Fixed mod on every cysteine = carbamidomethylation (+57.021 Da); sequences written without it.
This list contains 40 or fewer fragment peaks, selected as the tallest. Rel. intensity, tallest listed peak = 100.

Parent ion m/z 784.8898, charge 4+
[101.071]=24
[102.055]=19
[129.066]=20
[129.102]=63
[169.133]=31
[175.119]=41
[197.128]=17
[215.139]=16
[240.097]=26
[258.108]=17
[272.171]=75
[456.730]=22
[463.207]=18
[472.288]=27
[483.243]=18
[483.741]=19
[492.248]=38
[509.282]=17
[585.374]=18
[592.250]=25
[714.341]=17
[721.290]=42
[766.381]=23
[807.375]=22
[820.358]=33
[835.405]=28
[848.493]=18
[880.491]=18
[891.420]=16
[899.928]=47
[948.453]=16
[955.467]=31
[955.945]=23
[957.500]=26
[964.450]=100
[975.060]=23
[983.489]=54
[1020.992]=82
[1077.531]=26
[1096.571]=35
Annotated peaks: 175.119 y1, 463.207 y3, 592.250 y4, 721.290 y5, 820.358 y6, 948.453 y7, 714.341 y11 2+, 835.405 y13 2+, 899.928 y14 2+, 964.450 y15 2+, 1020.992 y16 2+, 1077.531 y17 2+, 258.108 b2, 456.730 b7 2+, 983.489 b8, 492.248 b8 2+, 1096.571 b9, 891.420 y14-NH3 2+, 240.097 b2-H2O, 509.282 b4-H2O, 766.381 b6-H2O, 483.243 b8-H2O 2+, 102.055 a1, 101.071 imm. Q, 483.741 b8-H2O 2+ isotope
Possible sequences:
1. EQLRQEQALLEEIERHGEKVEECQR (0.99)
PTMs: only the fixed ones | Molecular formula: C129H214N42O47S | Precursor mass error: -2.1 ppm | Bond coverage: 14 of 24 | Source protein: Plectin (PLEC, Q15149) | Position in protein: 1383-1407

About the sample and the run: In terms of species, the sample is from Homo sapiens. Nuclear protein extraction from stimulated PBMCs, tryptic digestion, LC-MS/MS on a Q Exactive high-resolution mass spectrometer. Experimental condition: material: peripheral blood mononuclear cells; treatment: inflammatory stimulation; extract: nuclear proteins; method: Q Exactive LC-MS/MS. The digestion used trypsin. Fragmentation type: HCD.